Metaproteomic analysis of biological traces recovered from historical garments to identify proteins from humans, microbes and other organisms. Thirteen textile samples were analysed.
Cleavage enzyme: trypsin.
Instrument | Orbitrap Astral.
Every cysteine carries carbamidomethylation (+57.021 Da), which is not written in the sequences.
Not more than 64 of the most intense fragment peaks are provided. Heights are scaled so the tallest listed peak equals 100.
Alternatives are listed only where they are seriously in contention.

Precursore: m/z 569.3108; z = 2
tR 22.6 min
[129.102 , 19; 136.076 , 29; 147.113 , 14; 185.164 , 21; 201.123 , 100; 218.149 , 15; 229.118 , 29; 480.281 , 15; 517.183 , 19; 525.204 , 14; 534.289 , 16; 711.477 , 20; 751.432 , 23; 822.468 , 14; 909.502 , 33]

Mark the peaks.
147.11 y1
218.15 y2
480.28 y4
751.43 y7
822.47 y8
909.50 y9
229.12 b2
129.10 y1-H2O
201.12 a2
136.08 immonium Y

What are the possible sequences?
DLSAGTLYVAK (prob. 0.99)

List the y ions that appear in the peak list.
y1, y2, y4, y7, y8 and y9.

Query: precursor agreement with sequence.
theoretical_mz=569.3111; error=-0.6 ppm.

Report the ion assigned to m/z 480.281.
m/z 480.281 = y4; the last 4 residues (YVAK), charge 1+.